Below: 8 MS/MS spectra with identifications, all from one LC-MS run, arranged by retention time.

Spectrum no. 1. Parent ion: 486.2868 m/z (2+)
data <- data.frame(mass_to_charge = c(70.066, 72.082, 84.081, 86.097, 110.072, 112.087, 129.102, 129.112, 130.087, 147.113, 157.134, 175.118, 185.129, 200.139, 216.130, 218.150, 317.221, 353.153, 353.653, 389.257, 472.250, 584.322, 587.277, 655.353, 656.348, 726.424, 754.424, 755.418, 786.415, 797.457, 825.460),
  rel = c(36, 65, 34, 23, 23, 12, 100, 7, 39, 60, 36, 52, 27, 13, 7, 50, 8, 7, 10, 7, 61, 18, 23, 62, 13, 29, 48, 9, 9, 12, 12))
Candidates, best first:
* AARADVAVAK (90%)
Chemical formula: C41H74N14O13
Backbone bonds with an ion: 4 of 9
Taxon: Frankia alni
Precursor neutral mass: 970.559 Da
Identified fragments: 129.10: y(1)-H2O, 72.08: imm(V), 655.35: b(7), 147.11: y(1), 218.15: y(2), 754.42: b(8), 130.09: y(1)-NH3, 84.08: imm(K-NH3), 726.42: a(8), 584.32: b(6), 200.14: y(2)-H2O, 112.09: imm(R-NH3), 825.46: b(9), 317.22: y(3), 129.11: imm(R)

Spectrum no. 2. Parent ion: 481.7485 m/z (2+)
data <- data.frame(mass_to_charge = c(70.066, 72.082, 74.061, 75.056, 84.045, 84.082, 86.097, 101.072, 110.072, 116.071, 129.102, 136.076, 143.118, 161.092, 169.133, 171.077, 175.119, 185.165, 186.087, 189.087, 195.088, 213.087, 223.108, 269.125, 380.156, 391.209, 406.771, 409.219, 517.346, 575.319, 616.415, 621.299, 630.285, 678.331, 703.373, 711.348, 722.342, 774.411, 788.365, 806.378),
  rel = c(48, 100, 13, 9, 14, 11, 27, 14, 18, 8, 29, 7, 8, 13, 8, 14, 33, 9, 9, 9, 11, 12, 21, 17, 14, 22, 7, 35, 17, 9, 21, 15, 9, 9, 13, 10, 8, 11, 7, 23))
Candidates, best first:
* TSAGAELSAR (90%)
Chemical formula: C38H67N13O16
Backbone bonds with an ion: 4 of 9
Taxon: Frankia alni
Precursor neutral mass: 961.482 Da
Identified fragments: 175.12: y(1), 86.10: imm(L/I), 84.05: imm(E-H2O), 171.08: b(2)-H2O, 703.37: y(7), 161.09: a(2), 74.06: a(1), 774.41: y(8), 189.09: b(2), 575.32: y(5)

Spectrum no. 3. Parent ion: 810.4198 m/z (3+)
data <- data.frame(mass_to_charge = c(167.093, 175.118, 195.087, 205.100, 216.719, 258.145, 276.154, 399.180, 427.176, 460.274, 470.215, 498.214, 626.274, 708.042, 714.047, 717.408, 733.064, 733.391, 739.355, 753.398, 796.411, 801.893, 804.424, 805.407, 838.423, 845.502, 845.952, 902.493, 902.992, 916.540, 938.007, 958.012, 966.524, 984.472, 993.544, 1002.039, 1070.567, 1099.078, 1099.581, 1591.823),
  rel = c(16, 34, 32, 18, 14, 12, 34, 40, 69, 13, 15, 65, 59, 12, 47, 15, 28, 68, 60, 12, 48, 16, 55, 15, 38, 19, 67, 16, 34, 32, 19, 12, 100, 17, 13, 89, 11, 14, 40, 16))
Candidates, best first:
* TMGHAGAIVSGSSGTAQAKKEALEK (99%)
Chemical formula: C101H173N31O36S
Backbone bonds with an ion: 13 of 24
Taxon: Frankia alni
Precursor neutral mass: 2428.238 Da
Identified fragments: 966.52: y(20)²⁺, 1002.04: y(21)²⁺, 427.18: b(4), 845.95: y(17)²⁺, 498.21: b(5), 739.36: b(8), 626.27: b(7), 804.42: p-H2O³⁺, 796.41: y(16)²⁺, 714.05: y(22)³⁺, 399.18: a(4), 838.42: b(9), 276.15: y(2), 916.54: y(8), 195.09: int(GH), 845.50: y(7), 938.01: y(19)²⁺, 205.10: a(2), 167.09: int(GH-CO), 902.49: y(18)²⁺, 1591.82: y(16), 717.41: y(6), 470.22: a(5), 1099.08: y(23)²⁺, 460.27: y(4), 993.54: y(21)-NH3²⁺, 958.01: y(20)-NH3²⁺, 258.15: y(2)-H2O, 1070.57: y(22)²⁺

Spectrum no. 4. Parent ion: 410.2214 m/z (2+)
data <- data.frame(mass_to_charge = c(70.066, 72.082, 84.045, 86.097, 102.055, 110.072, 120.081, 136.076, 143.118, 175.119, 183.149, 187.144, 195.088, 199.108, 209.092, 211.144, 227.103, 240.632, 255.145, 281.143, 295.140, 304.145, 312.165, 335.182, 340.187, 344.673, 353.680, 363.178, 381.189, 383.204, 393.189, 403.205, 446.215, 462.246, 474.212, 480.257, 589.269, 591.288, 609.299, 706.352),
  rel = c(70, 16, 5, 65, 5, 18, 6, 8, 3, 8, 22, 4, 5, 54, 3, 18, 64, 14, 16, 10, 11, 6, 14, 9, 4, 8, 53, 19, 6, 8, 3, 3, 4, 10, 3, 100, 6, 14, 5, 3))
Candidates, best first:
* LPEPAGHV (99%)
Chemical formula: C37H58N10O11
Backbone bonds with an ion: 6 of 7
Taxon: Frankia alni
Precursor neutral mass: 818.428 Da
Identified fragments: 480.26: y(5), 70.07: imm(P), 86.10: imm(L/I), 227.10: int(PE), 199.11: int(PE-CO), 353.68: y(7)²⁺, 183.15: a(2), 363.18: int(PAGH), 110.07: imm(H), 211.14: b(2), 255.15: y(2), 72.08: imm(V), 312.17: y(3), 591.29: y(6)-H2O, 240.63: y(5)²⁺, 383.20: y(4), 344.67: y(7)-H2O²⁺, 589.27: int(PEPAGH), 195.09: int(GH), 609.30: y(6), 84.05: imm(E-H2O), 102.06: imm(E), 340.19: b(3), 706.35: y(7), 209.09: int(PE-H2O)

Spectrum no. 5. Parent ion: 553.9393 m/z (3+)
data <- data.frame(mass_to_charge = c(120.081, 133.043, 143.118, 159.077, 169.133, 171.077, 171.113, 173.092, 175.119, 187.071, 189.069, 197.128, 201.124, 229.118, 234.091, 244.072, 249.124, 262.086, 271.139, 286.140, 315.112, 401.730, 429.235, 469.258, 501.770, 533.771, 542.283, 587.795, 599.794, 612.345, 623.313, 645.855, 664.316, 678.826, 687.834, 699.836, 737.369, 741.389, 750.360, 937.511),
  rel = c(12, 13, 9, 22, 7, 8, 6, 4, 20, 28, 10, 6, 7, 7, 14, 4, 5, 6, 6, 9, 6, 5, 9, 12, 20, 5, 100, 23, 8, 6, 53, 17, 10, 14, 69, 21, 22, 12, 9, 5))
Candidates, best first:
* DAVEAGDAERAGETLR (90%)
Chemical formula: C66H110N22O28
Backbone bonds with an ion: 7 of 15
Taxon: Frankia alni
Precursor neutral mass: 1658.796 Da
Identified fragments: 687.83: y(13)²⁺, 623.31: y(12)²⁺, 187.07: b(2), 587.80: y(11)²⁺, 737.37: y(14)²⁺, 159.08: a(2), 501.77: y(9)²⁺, 175.12: y(1), 678.83: y(13)-H2O²⁺, 286.14: b(3), 143.12: int(AV-CO), 229.12: int(VE), 201.12: int(VE-CO), 171.11: int(AV), 401.73: y(7)²⁺

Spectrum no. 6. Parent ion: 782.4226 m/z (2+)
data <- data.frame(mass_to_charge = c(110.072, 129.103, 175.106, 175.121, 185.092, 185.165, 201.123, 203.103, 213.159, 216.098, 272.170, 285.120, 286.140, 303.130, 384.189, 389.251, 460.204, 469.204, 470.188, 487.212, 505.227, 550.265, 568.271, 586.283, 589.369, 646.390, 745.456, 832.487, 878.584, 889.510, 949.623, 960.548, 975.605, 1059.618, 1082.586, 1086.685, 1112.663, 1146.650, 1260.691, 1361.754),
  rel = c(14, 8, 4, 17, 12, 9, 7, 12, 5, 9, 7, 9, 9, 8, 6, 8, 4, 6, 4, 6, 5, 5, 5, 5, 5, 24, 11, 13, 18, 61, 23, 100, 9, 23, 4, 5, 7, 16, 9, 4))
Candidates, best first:
* TTTNSVAGSVGSITLR (99%)
Chemical formula: C64H114N20O25
Backbone bonds with an ion: 12 of 15
Taxon: Frankia alni
Precursor neutral mass: 1562.831 Da
Identified fragments: 960.55: y(10), 889.51: y(9), 646.39: y(6), 1059.62: y(11), 175.12: y(1), 1146.65: y(12), 832.49: y(8), 185.09: b(2)-H2O, 203.10: b(2), 745.46: y(7), 285.12: int(TNS-H2O), 286.14: b(3)-H2O, 1260.69: y(13), 216.10: int(TN), 303.13: int(TNS), 389.25: y(3), 201.12: int(SI), 487.21: b(5)-H2O, 505.23: b(5), 586.28: b(6)-H2O, 589.37: y(5), 175.11: a(2)

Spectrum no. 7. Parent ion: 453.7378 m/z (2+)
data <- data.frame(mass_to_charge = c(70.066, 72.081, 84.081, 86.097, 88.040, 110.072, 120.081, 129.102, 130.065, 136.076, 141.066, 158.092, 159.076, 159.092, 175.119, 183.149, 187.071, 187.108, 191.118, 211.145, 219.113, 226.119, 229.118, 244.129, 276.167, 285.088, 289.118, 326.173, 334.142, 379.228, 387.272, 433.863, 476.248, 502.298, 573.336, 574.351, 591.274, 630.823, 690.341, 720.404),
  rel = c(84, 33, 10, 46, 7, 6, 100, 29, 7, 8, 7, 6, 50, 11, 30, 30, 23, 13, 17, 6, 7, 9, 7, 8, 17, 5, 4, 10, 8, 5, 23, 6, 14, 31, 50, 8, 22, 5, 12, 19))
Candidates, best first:
* DAFADLVR (99%)
Chemical formula: C40H63N11O13
Backbone bonds with an ion: 5 of 7
Taxon: Frankia alni
Precursor neutral mass: 905.461 Da
Identified fragments: 120.08: imm(F), 573.34: y(5), 159.08: a(2), 86.10: imm(L/I), 72.08: imm(V), 502.30: y(4), 175.12: y(1), 187.07: b(2), 387.27: y(3), 720.40: y(6), 191.12: int(AF-CO), 334.14: b(3), 219.11: int(AF), 88.04: a(1), 229.12: int(DL), 158.09: y(1)-NH3

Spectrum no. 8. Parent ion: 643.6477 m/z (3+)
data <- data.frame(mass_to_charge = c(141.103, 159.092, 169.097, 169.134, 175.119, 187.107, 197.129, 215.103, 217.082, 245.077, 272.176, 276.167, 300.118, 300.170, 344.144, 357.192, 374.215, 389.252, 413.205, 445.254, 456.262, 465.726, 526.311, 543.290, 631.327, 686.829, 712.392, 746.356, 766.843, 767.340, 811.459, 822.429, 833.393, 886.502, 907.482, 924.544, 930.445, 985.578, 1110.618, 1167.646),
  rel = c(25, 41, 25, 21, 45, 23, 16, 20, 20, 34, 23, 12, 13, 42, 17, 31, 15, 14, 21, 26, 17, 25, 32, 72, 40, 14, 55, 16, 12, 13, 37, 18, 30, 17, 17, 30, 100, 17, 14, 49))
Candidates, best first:
* LWGVPVSEMPSDWAAQR (99%)
Chemical formula: C87H129N23O25S
Backbone bonds with an ion: 10 of 16
Taxon: Frankia alni
Precursor neutral mass: 1927.921 Da
Identified fragments: 930.45: y(8), 175.12: y(1), 300.17: b(2), 159.09: imm(W), 631.33: y(5), 357.19: b(3), 833.39: y(7), 445.25: y(4), 169.10: int(VS-H2O), 465.73: y(8)²⁺, 272.18: a(2), 187.11: int(VS), 169.13: int(VP-CO), 413.21: int(PVSE), 217.08: int(SE), 456.26: b(4), 746.36: y(6), 197.13: int(VP), 374.22: y(3), 300.12: int(PSD)

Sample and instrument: Taxonomy: Frankia alni ACN14a. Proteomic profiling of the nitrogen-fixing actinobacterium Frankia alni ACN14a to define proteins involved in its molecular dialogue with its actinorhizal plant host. Sample conditions: strain: ACN14a. Enzyme: trypsin. Instrument | Q Exactive.